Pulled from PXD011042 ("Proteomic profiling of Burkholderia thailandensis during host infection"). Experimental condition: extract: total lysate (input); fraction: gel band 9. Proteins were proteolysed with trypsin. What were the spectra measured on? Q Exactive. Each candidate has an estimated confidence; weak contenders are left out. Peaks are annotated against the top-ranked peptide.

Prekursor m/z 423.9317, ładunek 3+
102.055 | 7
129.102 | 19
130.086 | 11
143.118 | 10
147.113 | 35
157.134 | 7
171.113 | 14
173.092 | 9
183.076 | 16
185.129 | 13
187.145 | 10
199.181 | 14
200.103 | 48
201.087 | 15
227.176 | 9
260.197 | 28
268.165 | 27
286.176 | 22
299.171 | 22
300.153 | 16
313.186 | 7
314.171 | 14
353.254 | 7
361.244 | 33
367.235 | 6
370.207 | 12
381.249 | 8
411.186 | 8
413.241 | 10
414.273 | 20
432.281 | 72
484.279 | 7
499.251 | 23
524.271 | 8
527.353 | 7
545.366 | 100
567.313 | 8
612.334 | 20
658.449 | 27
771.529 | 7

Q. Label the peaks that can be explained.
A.
147.11,y1 +K
260.20,y2 +L
361.24,y3 +T
432.28,y4 +A
545.37,y5 +L
658.45,y6 +L
771.53,y7 +L
200.10,b2 +AQ
299.17,b3 +V
370.21,b4 +A
499.25,b5 +E
612.33,b6 +L
129.10,y1-H2O
130.09,y1-NH3
414.27,y4-H2O
527.35,y5-H2O
183.08,b2-NH3
143.12,int(VA-CO)
157.13,int(LA-CO)
171.11,int(VA)
173.09,int(AT)
185.13,int(LA)
199.18,int(LL-CO)
201.09,int(AE)
227.18,int(LL)
268.17,int(LAT-H2O)
286.18,int(LAT)
300.15,int(VAE)
314.17,int(AEL)
413.24,int(VAEL)
102.06,Imm-E

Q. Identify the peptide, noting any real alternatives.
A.
1) AQVAELLLATLK (prob. 99%)

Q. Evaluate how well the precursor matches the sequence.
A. From the calculated m/z, 423.9307, an error of +2.3 ppm follows.

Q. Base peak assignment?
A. m/z 545.366: y5, the last 5 residues (LATLK), charge 1+.

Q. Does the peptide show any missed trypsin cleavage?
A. None were missed.